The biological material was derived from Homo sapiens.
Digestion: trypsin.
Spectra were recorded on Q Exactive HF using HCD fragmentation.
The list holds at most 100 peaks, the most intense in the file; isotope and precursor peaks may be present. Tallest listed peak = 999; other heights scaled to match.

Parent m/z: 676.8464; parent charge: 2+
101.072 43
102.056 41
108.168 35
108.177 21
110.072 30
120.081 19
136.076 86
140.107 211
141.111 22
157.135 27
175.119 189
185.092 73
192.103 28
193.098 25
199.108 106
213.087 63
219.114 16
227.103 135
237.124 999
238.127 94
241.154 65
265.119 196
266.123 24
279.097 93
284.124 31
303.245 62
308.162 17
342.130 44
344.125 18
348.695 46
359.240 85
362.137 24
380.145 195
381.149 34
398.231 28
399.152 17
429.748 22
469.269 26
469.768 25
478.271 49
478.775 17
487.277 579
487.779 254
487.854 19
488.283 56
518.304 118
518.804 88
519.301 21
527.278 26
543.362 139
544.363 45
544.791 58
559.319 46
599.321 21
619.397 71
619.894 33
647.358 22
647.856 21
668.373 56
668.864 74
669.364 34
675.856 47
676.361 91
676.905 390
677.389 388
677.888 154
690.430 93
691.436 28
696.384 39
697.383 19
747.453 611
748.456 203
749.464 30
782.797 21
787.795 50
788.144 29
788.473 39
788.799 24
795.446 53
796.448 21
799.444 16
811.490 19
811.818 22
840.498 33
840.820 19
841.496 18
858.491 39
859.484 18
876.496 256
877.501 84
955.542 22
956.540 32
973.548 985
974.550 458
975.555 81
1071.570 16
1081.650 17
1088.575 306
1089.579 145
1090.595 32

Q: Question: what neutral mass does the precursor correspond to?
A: It comes to 1351.678 Da, via (m/z − 1.00728) × 2.

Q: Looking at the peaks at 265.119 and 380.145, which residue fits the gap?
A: Measured gap 115.026 versus residue mass 115.027: a match to aspartate (D).

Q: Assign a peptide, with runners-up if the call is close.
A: {"TYDPEGFK[Propionyl]K[Propionyl]R": "90%"}

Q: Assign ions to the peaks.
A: y_1+ +R 175.12 | y_2+ +K[Propionyl] 359.24 | y_3+ +K[Propionyl] 543.36 | y_4+ +F 690.43 | y_5+ +G 747.45 | y_6+ +E 876.50 | y_7+ +P 973.55 | y_7++ 487.28 | y_8+ +D 1088.58 | y_8++ 544.79 | b_2+ +TY 265.12 | b_3+ +D 380.15 | y_6-H2O+ 858.49 | y_6-H2O++ 429.75 | y_7-H2O+ 955.54 | y_7-H2O++ 478.27 | b_3-H2O+ 362.14 | a_2+ 237.12 | internal DP-CO 185.09 | internal PE-CO 199.11 | internal DP 213.09 | internal PE 227.10 | internal YD 279.10 | internal PEG 284.12 | internal DPE 342.13 | internal DPEG 399.15 | immonium E 102.06 | immonium F 120.08 | immonium Y 136.08 | a_2+ 13C 238.13 | b_2+ 13C 266.12 | b_3+ 13C 381.15 | y_7-H2O++ 13C 478.78 | y_7++ 13C 487.78 | y_7++ 13C2 488.28 | y_3+ 13C 544.36 | y_4+ 13C 691.44 | y_5+ 13C 748.46 | y_5+ 13C2 749.46 | y_6+ 13C 877.50 | y_7+ 13C 974.55 | y_7+ 13C2 975.56 | y_8+ 13C 1089.58

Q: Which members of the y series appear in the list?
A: y1, y2, y3, y4, y5, y6, y7 and y8.

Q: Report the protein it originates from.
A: Diphosphoinositol polyphosphate phosphohydrolase 3-alpha (NUDT10, Q8NFP7), residues 10 to 19 (other genes whose proteins hold it: 1).

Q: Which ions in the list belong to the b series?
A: b2 and b3.

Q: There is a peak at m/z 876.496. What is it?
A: The peak at m/z 876.496 is the ion y_6+, which here means the last 6 residues (EGFKKR), charge 1+.